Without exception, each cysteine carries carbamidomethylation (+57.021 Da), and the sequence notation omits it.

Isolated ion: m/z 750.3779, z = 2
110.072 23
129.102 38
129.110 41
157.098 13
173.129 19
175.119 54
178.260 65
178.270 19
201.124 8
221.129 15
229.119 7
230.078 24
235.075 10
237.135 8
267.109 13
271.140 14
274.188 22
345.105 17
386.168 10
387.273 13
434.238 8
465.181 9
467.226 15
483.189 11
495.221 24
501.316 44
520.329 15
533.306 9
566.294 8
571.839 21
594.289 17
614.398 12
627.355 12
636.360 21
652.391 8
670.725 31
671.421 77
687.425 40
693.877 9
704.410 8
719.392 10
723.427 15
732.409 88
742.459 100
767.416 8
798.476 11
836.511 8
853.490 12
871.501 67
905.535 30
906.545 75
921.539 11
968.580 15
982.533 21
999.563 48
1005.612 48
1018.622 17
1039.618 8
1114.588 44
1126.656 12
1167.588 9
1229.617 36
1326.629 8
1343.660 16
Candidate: GVNDDQEAGINIVR, probability 99%
Calculated mass: 1498.7376 Da
Bonds covered: 12 of 13
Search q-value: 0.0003
Protein: Chaperonin GroEL 1 (groEL1, Q2KBZ7)
Residues: 430-443
Species: Rhizobium etli
Order not shown by the fragments: G1-V2
Identified fragments: {"742.459": "y7", "671.421": "y6", "871.501": "y8", "175.119": "y1", "999.563": "y9", "501.316": "y4", "1114.588": "y10", "129.102": "a2", "1229.617": "y11", "230.078": "internal ND", "274.188": "y2", "982.533": "y9-NH3", "345.105": "internal NDD", "1343.660": "y12", "271.140": "b3", "387.273": "y3", "157.098": "b2", "614.398": "y5", "853.490": "y8-H2O", "483.189": "b5-H2O", "386.168": "b4", "1326.629": "y12-NH3"}

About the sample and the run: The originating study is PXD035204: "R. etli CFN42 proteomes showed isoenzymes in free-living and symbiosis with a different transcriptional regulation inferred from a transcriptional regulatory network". The biological material was derived from Rhizobium etli CFN 42. Conditions of this sample: strain: CFN42; material: free-living cells; setting: free-living culture; time: 6 h growth; medium: minimal medium with ammonium chloride and succinate. The digest was prepared with trypsin. Precursors were fragmented using HCD; instrument: LTQ.